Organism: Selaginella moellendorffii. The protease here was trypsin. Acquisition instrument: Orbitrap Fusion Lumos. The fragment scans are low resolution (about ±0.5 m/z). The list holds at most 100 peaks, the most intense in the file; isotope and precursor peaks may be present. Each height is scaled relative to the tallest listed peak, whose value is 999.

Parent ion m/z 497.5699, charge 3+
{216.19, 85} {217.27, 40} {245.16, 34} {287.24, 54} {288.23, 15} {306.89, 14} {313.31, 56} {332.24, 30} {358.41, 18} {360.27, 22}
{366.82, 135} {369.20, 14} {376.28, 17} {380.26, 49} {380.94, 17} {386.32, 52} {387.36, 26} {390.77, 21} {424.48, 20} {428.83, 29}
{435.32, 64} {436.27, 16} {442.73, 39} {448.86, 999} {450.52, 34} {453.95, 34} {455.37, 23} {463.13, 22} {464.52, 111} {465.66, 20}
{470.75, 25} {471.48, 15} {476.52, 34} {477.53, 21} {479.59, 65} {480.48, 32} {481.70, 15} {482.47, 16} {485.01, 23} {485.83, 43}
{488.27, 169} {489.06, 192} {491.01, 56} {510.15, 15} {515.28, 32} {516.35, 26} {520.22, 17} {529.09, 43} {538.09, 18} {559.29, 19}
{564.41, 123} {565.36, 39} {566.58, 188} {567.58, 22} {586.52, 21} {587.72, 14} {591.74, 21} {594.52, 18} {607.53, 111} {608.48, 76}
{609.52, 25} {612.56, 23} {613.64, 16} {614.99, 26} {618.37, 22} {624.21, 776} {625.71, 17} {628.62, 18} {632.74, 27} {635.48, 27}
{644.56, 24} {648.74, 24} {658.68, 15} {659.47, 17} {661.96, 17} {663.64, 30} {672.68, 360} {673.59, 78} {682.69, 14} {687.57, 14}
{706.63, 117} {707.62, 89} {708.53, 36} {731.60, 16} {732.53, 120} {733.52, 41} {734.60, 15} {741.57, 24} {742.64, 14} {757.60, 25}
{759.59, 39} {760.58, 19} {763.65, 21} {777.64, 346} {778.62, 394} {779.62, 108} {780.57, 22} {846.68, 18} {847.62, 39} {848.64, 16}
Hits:
1. FPDGVKDPAEMER, 99%
Chemical formula: C64H99N17O22S
Calculated mass: 1489.6871 Da
Intensity explained: 51%
Bonds covered: 9 of 12
Measured neutral mass: 1489.688 Da
Labelled peaks:
| m/z | ion |
|---|---|
| 245.16 | b2 |
| 332.24 | a3 |
| 360.27 | b3 |
| 366.82 | y6^2 |
| 435.32 | y3 |
| 436.27 | y3 M+1 |
| 448.86 | y12^3 |
| 464.52 | b9^2 |
| 488.27 | y8^2 |
| 564.41 | y4 |
| 565.36 | y4 M+1 |
| 566.58 | y10^2 |
| 624.21 | y11^2 |
| 635.48 | y5 |
| 644.56 | b6 |
| 672.68 | y12^2 |
| 732.53 | y6 |
| 733.52 | y6 M+1 |
| 759.59 | b7 |
| 760.58 | b7 M+1 |
| 847.62 | y7 |
| 848.64 | y7 M+1 |